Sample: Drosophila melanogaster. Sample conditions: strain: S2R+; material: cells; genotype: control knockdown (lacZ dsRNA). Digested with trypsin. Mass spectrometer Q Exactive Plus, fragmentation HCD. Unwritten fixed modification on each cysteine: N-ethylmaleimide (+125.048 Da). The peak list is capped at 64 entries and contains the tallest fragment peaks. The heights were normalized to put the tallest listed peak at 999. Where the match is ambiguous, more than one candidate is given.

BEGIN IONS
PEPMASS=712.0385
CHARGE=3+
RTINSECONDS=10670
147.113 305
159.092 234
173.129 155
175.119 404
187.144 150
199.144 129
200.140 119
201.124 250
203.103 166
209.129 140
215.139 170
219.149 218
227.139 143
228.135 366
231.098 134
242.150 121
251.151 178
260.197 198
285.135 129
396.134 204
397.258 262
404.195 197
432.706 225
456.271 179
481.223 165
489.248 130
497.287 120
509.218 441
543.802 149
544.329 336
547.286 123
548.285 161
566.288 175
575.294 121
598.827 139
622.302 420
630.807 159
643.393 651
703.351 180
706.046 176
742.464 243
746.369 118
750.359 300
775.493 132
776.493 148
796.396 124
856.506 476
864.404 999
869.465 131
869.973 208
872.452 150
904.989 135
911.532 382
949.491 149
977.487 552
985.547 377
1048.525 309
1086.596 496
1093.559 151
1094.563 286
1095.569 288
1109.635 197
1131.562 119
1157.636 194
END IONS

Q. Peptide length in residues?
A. It contains 19 residues.

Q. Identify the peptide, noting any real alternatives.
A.
1) [Gln->pyro-Glu]-QM[Oxidation]HLIQGGLATENVVFHLK	99%

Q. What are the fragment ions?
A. y1+ = 147.113, internal-VV = 199.144, internal-TE-CO = 203.103, internal-GGL = 228.135, internal-TE = 231.098, internal-IQ = 242.150, internal-HL = 251.151, y2+ = 260.197, internal-FH = 285.135, b3+ = 396.134, y3+ = 397.258, b7++ = 404.195, b8++ = 432.706, a4+ = 481.223, b9++ = 489.248, internal-VFHL = 497.287, b4+ = 509.218, y9++ = 543.802, y4+ = 544.329, b11-H2O++ = 566.288, b11++ = 575.294, b5+ = 622.302, b12-H2O++ = 630.807, y5+ = 643.393, precursor-H2O+++ = 706.046, y6+ = 742.464, b14++ = 746.369, b6+ = 750.359, y7+ = 856.506, b8+ = 864.404, a9+ = 949.491, b9+ = 977.487, y8+ = 985.547, b10+ = 1048.525, y9+ = 1086.596, b11-H2O+ = 1131.562, y10+ = 1157.636

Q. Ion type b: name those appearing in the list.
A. b3, b4, b5, b6, b7, b8, b9, b10, b11 and b14.

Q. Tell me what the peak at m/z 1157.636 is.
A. The peak at m/z 1157.636 comes from y10+, that is, the last 10 residues (ATENVVFHLK), charge 1+.